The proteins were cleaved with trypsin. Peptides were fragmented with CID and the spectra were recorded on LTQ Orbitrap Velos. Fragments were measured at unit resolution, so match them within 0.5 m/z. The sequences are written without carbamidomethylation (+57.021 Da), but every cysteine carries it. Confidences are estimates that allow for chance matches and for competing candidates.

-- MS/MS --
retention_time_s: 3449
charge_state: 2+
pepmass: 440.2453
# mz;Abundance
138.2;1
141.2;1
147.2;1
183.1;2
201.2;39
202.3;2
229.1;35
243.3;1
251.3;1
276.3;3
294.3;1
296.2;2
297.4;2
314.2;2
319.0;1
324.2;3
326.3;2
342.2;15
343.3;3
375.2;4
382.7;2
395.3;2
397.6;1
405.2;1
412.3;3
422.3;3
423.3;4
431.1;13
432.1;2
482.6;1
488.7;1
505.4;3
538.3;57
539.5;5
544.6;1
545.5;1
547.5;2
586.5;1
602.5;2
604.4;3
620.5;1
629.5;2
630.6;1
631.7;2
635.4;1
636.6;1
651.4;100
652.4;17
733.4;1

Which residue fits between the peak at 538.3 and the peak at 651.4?
The match is leucine or isoleucine (L/I): gap 113.1, residue mass 113.1.

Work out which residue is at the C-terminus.
Lysine, K.

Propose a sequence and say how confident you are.
DLIYVEK
Match confidence: 99%

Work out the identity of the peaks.
201.2: a2
229.1: b2
276.3: y2
324.2: b3-18
342.2: b3
375.2: y3
431.1: p-18^2+
505.4: b4
538.3: y4
604.4: b5
651.4: y5
652.4: y5 M+1

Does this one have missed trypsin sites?
None.

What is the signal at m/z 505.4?
m/z 505.4 is identified as b4, representing the first 4 residues (DLIY), charge 1+.

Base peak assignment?
The signal at m/z 651.4 corresponds to y5, namely the last 5 residues (IYVEK), charge 1+.

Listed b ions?
b2, b3, b4 and b5.